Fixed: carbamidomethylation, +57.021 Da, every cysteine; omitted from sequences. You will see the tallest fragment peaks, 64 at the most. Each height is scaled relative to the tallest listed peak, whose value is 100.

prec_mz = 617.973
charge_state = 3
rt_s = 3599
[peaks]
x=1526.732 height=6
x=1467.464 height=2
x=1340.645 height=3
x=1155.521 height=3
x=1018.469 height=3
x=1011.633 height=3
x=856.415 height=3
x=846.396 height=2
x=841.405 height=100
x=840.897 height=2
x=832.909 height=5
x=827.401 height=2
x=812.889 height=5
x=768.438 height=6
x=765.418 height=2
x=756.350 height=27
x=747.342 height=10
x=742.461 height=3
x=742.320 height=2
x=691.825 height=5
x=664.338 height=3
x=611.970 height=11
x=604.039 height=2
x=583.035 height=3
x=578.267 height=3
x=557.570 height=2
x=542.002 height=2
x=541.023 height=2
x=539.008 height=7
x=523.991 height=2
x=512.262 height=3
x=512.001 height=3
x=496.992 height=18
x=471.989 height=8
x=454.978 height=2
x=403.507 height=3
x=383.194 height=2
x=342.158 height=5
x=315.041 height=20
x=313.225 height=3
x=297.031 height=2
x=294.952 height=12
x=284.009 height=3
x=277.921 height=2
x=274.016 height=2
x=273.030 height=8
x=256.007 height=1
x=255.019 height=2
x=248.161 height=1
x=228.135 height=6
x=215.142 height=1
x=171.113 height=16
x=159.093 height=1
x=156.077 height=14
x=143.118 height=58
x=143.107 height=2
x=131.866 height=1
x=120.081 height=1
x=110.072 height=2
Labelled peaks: y14^2 at 841.405, a2 at 143.118, y12^2 at 756.350, b2 at 171.113, y1 at 156.077, parent-H2O^3 at 611.970, y12-H2O^2 at 747.342, b3 at 228.135, y11^2 at 691.825, y2 at 342.158, y13^2 at 812.889, y4 at 512.262, y9 at 1155.521, y9^2 at 578.267, b12 at 1340.645, y8 at 1018.469, y6 at 742.320, imm H at 110.072, imm W at 159.093
Peptide: GIGIENIHYLN(deam)DGLWH
Probability: 0.99
Modifications: deamidation on N11
Explained intensity: 64%
Bonds covered: 10 of 15
Precursor neutral mass: 1850.897 Da

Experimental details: The sample derives from Homo sapiens. Spectra were acquired by HCD fragmentation.